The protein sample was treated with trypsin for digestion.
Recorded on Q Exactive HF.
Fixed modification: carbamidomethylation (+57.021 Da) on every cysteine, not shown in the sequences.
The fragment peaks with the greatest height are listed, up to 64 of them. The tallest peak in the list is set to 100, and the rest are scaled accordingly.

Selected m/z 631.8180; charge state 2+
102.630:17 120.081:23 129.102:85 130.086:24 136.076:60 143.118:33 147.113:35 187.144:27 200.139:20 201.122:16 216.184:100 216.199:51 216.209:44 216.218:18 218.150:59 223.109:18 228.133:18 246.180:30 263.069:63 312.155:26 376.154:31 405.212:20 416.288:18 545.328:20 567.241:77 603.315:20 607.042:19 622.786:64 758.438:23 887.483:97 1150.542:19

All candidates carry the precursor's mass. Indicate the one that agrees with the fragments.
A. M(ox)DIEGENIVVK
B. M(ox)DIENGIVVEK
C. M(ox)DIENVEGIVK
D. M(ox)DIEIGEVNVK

M(ox)DIENVEGIVK, option C. Counting the matched b and y ions gives 6 for A, 5 for B, 8 for C and 6 for D.

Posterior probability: 99%
Assignments:
147.113  y1
246.180  y2
416.288  y4
545.328  y5
758.438  y7
887.483  y8
263.069  b2
376.154  b3
129.102  y1-H2O
130.086  y1-NH3
312.155  b3-CH4SO